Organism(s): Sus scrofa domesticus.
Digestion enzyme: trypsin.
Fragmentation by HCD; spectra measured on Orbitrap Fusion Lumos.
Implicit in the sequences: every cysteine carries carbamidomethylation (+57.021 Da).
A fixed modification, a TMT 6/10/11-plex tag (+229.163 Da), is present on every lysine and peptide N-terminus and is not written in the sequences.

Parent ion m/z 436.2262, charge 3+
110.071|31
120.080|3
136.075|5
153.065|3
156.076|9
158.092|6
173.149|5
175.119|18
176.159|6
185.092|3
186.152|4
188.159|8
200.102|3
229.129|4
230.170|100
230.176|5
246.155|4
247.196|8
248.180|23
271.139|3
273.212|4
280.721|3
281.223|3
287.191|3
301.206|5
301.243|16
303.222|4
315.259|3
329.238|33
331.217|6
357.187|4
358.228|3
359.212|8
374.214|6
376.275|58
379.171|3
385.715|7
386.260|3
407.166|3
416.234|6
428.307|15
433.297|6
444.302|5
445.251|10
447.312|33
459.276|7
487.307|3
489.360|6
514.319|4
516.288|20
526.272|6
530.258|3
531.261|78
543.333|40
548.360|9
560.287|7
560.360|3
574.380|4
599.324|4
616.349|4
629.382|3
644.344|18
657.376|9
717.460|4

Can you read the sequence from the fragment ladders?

Charge 3+ and m/z 436.2262 put the neutral mass of the precursor at 1305.657 Da.

For the y series, read from the C-terminus and start from water plus a proton (19.018):
y1 175.119: +156.101 = R
y2 246.155: +71.036 = A
y3 374.214: +128.059 = Q
y4 445.251: +71.037 = A
y5 516.288: +71.037 = A
Interval from the last y ion to the full peptide (MH+): 790.38 = an unassigned stretch

Reading the b ions from the N-terminus, with a proton (1.007) as the start:
b1 359.212: +358.205 = E with the terminal +229.16
b2 416.234: +57.022 = G
b3 531.261: +115.027 = D
b4 644.344: +113.083 = L/I

Joining the ladders at b 644.344 and y 516.288: 147.04 = M(+15.99)

The spectrum is assigned to EGDLM(ox)AAQAR, calculated mass 1305.655 Da. The ladders do not distinguish L from I.

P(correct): 0.99
Annotation:
175.119: y1 +R
246.155: y2 +A
374.214: y3 +Q
445.251: y4 +A
516.288: y5 +A
359.212: b1 +E
416.234: b2 +G
531.261: b3 +D
644.344: b4 +L
158.092: y1-NH3
229.129: y2-NH3
357.187: y3-NH3
599.324: y6-CH4SO
331.217: a1
616.349: a4
271.139: internal AAQ
230.170: whole tag